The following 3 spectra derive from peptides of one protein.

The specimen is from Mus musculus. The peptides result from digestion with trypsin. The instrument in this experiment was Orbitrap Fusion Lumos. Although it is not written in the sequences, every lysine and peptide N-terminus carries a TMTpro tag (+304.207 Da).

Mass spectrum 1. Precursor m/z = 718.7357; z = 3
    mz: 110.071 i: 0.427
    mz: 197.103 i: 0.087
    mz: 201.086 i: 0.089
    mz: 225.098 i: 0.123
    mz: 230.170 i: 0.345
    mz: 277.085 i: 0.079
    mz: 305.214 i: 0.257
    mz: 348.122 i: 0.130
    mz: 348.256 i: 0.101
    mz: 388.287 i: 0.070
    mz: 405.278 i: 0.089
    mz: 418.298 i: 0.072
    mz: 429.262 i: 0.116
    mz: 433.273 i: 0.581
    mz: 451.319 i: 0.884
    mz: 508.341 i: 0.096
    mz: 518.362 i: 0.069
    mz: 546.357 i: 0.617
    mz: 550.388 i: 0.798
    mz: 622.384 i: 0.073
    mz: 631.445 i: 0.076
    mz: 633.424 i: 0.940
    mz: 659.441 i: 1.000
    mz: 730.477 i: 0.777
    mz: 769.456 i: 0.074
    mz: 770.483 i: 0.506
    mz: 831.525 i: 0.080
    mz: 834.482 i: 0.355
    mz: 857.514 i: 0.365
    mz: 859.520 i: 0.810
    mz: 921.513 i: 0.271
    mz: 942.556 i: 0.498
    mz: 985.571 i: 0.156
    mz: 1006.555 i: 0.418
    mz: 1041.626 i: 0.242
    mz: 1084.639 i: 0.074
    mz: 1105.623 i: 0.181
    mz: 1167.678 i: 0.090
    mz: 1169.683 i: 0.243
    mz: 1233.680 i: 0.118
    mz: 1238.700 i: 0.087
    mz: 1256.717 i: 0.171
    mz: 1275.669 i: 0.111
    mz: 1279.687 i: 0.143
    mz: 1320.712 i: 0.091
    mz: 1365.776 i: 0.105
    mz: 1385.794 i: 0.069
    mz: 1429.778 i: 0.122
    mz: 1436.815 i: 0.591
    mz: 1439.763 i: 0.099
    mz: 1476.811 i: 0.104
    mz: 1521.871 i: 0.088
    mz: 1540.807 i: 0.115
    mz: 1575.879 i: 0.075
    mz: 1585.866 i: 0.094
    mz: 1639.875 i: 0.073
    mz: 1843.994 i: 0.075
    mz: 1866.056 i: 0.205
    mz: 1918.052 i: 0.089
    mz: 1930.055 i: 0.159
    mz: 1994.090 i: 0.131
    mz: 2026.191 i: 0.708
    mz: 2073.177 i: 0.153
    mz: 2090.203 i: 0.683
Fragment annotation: 451.319: y1 +K, 550.388: y2 +V, 834.482: y4 +HM(ox), 921.513: y5 +S, 433.273: b1 +Q, 546.357: b2 +L, 659.441: b3 +L, 730.477: b4 +A, 859.520: b5 +E, 1006.555: b6 +M(ox), 1105.623: b7 +V, 1233.680: b8 +Q, 1320.712: b9 +S, 633.424: y3-CH4SO, 770.483: y4-CH4SO, 857.514: y5-CH4SO, 985.571: y6-CH4SO, 1084.639: y7-CH4SO, 942.556: b6-CH4SO, 1041.626: b7-CH4SO, 1169.683: b8-CH4SO, 1256.717: b9-CH4SO, 1439.763: b10-H2O, 1540.807: b11-CH4SO, 1639.875: b12-CH4SO, 405.278: a1, 518.362: a2, 631.445: a3, 831.525: a5, 197.103: internal SH-CO, 201.086: internal AE, 225.098: internal SH, 277.085: internal EM(ox), 348.122: internal AEM(ox), 110.071: imm. H, 305.214: cleaved tag
Possible identities:
  QLLAEM(ox)VQSHM(ox)VK: 0.99

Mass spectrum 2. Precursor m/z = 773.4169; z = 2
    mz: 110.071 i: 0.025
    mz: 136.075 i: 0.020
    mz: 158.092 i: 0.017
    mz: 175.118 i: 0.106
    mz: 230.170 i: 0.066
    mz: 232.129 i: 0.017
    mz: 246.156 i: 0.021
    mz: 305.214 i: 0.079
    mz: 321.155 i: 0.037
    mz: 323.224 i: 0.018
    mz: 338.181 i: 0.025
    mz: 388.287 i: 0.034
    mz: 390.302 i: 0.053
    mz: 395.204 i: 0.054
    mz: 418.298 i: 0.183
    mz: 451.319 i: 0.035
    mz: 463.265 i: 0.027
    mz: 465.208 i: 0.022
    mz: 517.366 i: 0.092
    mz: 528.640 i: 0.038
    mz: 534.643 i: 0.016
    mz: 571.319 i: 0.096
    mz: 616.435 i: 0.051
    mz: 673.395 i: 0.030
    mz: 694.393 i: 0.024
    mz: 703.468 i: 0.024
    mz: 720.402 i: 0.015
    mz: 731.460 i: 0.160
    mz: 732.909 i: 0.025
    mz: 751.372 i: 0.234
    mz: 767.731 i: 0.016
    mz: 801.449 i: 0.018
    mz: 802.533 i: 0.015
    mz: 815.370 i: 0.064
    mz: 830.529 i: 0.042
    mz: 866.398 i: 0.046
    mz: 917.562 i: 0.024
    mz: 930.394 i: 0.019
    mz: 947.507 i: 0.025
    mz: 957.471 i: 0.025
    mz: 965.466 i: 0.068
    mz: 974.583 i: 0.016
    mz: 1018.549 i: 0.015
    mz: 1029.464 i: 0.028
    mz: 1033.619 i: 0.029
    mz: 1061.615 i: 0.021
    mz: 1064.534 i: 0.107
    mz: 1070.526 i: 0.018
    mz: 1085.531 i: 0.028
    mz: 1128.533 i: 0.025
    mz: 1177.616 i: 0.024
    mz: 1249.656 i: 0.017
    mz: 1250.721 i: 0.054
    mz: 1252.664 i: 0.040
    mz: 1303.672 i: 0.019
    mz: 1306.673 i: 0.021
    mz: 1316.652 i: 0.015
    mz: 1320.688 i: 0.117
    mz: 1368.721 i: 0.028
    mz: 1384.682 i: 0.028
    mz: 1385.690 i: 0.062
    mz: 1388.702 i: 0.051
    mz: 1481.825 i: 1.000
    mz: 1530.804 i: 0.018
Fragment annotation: 175.118: y1 +R, 338.181: y2 +Y, 815.370: y7, 930.394: y8 +D, 1029.464: y9 +V, 1128.533: y10 +V, 418.298: b1 +L, 517.366: b2 +V, 616.435: b3 +V, 731.460: b4 +D, 830.529: b5 +V, 917.562: b6 +S, 974.583: b7 +G, 1061.615: b8 +S, 158.092: y1-NH3, 321.155: y2-NH3, 751.372: y7-CH4SO, 866.398: y8-CH4SO, 965.466: y9-CH4SO, 1064.534: y10-CH4SO, 390.302: a1, 703.468: a4, 802.533: a5, 1033.619: a8, 136.075: imm. Y, 305.214: cleaved tag
Possible identities:
  LVVDVSGSM(ox)YR: 0.99

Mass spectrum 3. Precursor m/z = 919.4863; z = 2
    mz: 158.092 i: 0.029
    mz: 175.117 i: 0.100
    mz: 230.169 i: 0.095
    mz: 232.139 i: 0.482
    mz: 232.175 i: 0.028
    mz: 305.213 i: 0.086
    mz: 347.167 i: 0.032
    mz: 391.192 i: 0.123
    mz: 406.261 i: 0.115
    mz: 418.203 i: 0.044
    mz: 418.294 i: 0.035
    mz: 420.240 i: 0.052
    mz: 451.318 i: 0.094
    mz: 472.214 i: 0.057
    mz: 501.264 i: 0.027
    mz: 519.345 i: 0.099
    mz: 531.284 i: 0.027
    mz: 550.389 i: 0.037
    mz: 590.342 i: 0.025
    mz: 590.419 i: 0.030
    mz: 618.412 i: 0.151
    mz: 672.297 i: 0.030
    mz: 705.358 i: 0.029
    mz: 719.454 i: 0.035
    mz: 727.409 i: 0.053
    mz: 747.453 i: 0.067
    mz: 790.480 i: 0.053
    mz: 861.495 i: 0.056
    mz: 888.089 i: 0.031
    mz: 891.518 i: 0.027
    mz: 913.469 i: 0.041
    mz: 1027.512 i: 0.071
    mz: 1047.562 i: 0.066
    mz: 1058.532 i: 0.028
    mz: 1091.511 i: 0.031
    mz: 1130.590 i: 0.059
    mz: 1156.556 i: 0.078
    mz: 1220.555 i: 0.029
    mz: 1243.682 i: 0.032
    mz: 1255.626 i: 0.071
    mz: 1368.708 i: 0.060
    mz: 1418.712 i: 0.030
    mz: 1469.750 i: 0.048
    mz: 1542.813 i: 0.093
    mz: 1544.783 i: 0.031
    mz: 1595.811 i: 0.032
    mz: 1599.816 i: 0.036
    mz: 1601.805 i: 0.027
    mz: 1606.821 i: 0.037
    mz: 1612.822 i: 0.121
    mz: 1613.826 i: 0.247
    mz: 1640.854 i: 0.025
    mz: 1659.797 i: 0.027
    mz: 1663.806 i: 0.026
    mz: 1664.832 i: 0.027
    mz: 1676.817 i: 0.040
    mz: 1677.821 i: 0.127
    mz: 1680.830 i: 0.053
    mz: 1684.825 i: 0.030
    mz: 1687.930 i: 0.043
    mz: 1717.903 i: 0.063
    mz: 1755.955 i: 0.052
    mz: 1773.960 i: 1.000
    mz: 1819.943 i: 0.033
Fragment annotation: 175.117: y1 +R, 232.139: y2 +G, 347.167: y3 +D, 418.203: y4 +A, 531.284: y5 +L, 1091.511: y10, 1220.555: y11 +E, 406.261: b1 +T, 519.345: b2 +L, 618.412: b3 +V, 747.453: b4 +E, 861.495: b5 +N, 1047.562: b7 +GE, 1606.821: b12, 158.092: y1-NH3, 727.409: y7-CH4SO, 913.469: y9-CH4SO, 1027.512: y10-CH4SO, 1156.556: y11-CH4SO, 1255.626: y12-CH4SO, 1368.708: y13-CH4SO, 1130.590: b8-CH4SO, 1243.682: b9-CH4SO, 590.419: a3, 305.213: cleaved tag
Possible identities:
  TLVENGEM(ox)ILADGR: 0.99

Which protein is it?
von Willebrand factor A domain-containing protein 8 (Vwa8, Q8CC88).